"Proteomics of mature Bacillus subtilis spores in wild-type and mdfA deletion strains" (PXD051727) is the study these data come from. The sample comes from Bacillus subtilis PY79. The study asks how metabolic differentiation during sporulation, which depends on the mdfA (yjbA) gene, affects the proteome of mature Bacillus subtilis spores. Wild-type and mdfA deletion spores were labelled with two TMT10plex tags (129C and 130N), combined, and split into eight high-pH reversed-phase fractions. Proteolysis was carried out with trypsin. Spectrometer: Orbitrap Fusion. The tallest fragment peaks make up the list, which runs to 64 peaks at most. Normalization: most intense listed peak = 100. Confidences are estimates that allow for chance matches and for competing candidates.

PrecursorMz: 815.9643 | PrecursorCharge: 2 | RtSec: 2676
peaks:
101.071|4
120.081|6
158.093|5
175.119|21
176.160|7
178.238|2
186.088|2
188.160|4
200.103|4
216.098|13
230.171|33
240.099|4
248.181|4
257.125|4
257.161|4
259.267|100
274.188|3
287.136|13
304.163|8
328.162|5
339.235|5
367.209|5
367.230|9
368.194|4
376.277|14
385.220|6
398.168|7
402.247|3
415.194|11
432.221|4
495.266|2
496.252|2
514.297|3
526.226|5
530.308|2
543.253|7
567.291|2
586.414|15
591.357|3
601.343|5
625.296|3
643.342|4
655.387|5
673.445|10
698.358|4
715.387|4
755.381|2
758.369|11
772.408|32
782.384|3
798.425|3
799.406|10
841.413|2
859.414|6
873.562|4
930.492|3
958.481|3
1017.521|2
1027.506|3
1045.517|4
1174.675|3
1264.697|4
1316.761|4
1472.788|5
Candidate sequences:
1. [TMT6plex]-HFEDTVSPIK[TMT6plex] (0.99)
Modified residues: a TMT 6/10/11-plex tag on the N-terminus and a TMT 6/10/11-plex tag on K10
Chemical formula: C69[13C]8H121N15[15N]2O21
Precursor error: +0.5 ppm
Backbone bonds with an ion: 8 of 9
Taxon: Bacillus subtilis
Order not fixed by the main ion series: P8-I9
Identified fragments: 120.081 imm(F), 230.171 cleaved tag, 339.235 a1, 367.230 b1, 376.277 y1, 514.297 b2, 586.414 y3, 643.342 b3, 673.445 y4, 758.369 b4, 841.413 b5-H2O, 859.414 b5, 873.562 y6, 930.492 a6, 958.481 b6, 1017.521 a7, 1027.506 b7-H2O, 1045.517 b7, 1264.697 y9